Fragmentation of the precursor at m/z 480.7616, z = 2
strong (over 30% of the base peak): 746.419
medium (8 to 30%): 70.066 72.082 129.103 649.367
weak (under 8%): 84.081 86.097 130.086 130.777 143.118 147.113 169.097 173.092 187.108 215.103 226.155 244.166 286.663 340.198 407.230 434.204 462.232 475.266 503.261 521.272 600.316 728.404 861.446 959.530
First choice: VDPKNYPK
Assignment confidence: 99%
Precursor mass error: +1.1 ppm | Explained intensity: 88% | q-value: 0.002 | Protein: Interleukin-1 beta (IL1B, P01584) | Protein positions: 201-208 | Taxon: Homo sapiens | Order not shown by the fragments: none
Peak annotations: y6 at 746.419, imm V at 72.082, imm P at 70.066, y1-H2O at 129.103, y5 at 649.367, y4 at 521.272, a2 at 187.108, y2 at 244.166, y4-H2O at 503.261, b2 at 215.103, y2-H2O at 226.155, y7 at 861.446, imm K-NH3 at 84.081, y1 at 147.113, y3 at 407.230, int. PKN at 340.198, int. PKNYP at 600.316, y1-NH3 at 130.086

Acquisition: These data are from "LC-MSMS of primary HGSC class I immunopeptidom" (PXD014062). The biological source of the sample is Homo sapiens. Protease digestion: not performed. The mass spectrometer was Q Exactive HF.